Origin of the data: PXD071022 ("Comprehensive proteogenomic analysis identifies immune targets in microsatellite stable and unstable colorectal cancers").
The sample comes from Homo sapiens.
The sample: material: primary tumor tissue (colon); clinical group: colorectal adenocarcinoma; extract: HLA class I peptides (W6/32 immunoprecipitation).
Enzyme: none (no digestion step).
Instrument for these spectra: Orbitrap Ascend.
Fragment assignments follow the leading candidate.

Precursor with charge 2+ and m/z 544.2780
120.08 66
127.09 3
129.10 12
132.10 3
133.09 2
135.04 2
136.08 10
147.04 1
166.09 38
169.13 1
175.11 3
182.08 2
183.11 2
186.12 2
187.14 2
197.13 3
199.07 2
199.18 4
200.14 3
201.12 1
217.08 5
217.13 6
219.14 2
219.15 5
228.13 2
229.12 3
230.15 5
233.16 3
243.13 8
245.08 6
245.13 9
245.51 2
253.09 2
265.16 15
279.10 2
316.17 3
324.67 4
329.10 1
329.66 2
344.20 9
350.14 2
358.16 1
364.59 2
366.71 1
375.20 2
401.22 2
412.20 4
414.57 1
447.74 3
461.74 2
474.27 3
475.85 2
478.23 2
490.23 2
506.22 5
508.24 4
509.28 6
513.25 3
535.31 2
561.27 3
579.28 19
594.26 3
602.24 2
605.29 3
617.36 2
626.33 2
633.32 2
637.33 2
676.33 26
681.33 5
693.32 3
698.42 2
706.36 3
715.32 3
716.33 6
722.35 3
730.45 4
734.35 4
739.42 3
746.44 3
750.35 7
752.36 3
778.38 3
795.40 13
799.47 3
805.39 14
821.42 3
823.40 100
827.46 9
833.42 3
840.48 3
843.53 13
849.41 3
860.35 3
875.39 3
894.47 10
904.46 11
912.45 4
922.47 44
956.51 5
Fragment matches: imm F at 120.08, imm Y at 136.08, y1 at 166.09, internal PF-CO at 217.13, b2 at 230.15, internal PF at 245.13, y2 at 265.16, internal YD at 279.10, internal APF at 316.17, b6-H2O++ at 329.66, internal PFV at 344.20, internal YDA at 350.14, b3-H2O at 375.20, b7++ at 412.20, b8++ at 461.74, internal KYDA at 478.23, b4-H2O at 490.23, b4 at 508.24, y4 at 509.28, b5-H2O at 561.27, b5 at 579.28, b6 at 676.33, a7 at 795.40, b7-H2O at 805.39, b7 at 823.40, a8 at 894.47, b8-H2O at 904.46, b8 at 922.47
Leading candidate: TKYDAPFVF (confidence 99%)
Mods: none
Calculated mass: 1086.5386 Da
Precursor mass error: +2.6 ppm
Cleavages seen: 6 of 8
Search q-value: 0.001
Protein: Protein-glutamine gamma-glutamyltransferase 2 (TGM2, P21980)
Protein's organism: Homo sapiens
Neutral mass: 1086.541 Da
Stretches of unproven order: T1-K2, Y3-D4